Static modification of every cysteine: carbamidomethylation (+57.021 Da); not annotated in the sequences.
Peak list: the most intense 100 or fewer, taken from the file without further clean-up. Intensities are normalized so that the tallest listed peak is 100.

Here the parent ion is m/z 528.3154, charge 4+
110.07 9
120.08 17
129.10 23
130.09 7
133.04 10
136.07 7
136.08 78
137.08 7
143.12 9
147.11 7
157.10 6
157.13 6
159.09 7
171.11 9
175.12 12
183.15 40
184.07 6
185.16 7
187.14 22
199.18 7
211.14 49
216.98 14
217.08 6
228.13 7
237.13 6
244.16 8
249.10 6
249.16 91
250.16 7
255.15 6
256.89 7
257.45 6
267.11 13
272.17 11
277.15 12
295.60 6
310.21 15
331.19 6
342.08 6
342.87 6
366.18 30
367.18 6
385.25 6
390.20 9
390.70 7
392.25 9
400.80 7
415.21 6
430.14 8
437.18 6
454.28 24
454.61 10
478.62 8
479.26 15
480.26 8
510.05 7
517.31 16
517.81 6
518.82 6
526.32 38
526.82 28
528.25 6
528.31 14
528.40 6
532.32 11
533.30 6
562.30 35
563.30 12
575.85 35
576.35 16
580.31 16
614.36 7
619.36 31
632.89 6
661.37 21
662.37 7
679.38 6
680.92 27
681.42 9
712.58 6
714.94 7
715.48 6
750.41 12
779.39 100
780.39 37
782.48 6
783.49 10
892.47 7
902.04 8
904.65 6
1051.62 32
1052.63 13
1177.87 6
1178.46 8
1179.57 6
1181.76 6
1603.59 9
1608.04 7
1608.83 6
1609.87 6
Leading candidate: (+42.01)-SHVLTVAPIVPLESRPKPK (almost certain)
PTMs: acetylation on the N-terminus
Monoisotopic mass: 2109.2310 Da
Matched intensity: 38%
Bond coverage: 10 of 18
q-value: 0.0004
Protein's organism: Phaffia rhodozyma
Neutral mass: 2109.232 Da
Interpreted peaks: [(110.07, "imm. H"), (129.10, "y1-H2O+"), (130.09, "y1-NH3+"), (147.11, "y1+"), (244.16, "y2+"), (249.10, "b2-H2O+"), (267.11, "b2+"), (310.21, "internal PIV"), (331.19, "b6-H2O++"), (366.18, "b3+"), (367.18, "b3+ 13C"), (454.28, "y12+++"), (454.61, "y12+++ 13C"), (479.26, "b4+"), (480.26, "b4+ 13C"), (517.31, "y9-H2O++"), (517.81, "y9-H2O++ 13C"), (526.32, "y9++"), (526.82, "y9++ 13C"), (528.31, "p++++"), (562.30, "b5-H2O+"), (563.30, "b5-H2O+ 13C"), (575.85, "y10++"), (576.35, "y10++ 13C"), (580.31, "b5+"), (661.37, "b6-H2O+"), (662.37, "b6-H2O+ 13C"), (679.38, "b6+"), (680.92, "y12++"), (681.42, "y12++ 13C"), (750.41, "b7+"), (1051.62, "y9+"), (1052.63, "y9+ 13C")]
Likely also present: YICSFLPR, charge 2, m/z 528.27; its peaks: y1+ 175.12, y2+ 272.17, b2+ 277.15, y3+ 385.25, b3+ 437.18, y4+ 532.32, y5+ 619.36, y6+ 779.39, y7+ 892.47

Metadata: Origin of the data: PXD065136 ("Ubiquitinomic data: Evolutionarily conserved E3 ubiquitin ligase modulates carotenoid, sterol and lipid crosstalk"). Biological source: Phaffia rhodozyma. The sample: strain: CBS 6938; genotype: wild type; material: cells; time: 12 h culture; extract: K-ε-GG ubiquitin remnant peptide enrichment. Proteolytic enzyme: trypsin. Note that the data were acquired on Q Exactive HF-X with HCD fragmentation.